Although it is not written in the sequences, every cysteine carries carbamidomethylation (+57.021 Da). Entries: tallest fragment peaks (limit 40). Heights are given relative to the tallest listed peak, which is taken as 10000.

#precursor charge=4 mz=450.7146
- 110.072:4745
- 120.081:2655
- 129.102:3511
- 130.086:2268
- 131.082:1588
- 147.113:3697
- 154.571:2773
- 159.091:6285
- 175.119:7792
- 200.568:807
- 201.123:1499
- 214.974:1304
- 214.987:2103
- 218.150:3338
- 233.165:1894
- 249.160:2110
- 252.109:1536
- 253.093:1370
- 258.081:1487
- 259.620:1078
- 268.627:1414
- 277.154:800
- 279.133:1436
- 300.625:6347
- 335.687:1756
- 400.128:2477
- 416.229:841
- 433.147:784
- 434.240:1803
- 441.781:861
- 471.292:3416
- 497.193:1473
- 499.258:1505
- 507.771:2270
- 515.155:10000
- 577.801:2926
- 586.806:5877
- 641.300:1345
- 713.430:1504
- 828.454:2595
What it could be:
- HN[+0.9840]M[+15.9949]DIGTWDNKGPVAK: 98%
Calculated monoisotopic mass: 1798.8308 Da | Protein: YTH domain-containing family protein 2 (Ythdf2, Q91YT7) | Location: 271-286 | Organism: Mus musculus | Neutral mass: 1798.829 Da
Fragment assignments: 515.155 is b4, 159.091 is Imm-W, 586.806 is y11(2+), 110.072 is Imm-H, 147.113 is y1, 129.102 is y1-18, 471.292 is y5, 218.150 is y2, 577.801 is y11-18(2+), 828.454 is y8, 400.128 is b3, 507.771 is y9(2+), 130.086 is y1-17, 499.258 is y9-17(2+), 713.430 is y7, 201.123 is y2-17, 258.081 is b4(2+), 253.093 is b2, 200.568 is b3(2+)

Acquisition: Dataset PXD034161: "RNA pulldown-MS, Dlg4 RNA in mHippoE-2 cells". This one is from Mus musculus. Recorded for this sample: strain: mHippoE-2; material: hippocampal cell line lysate; extract: RNA pulldown, streptavidin-agarose, biotin elution. Peptides were generated by digestion with trypsin. Acquisition instrument: Q Exactive HF.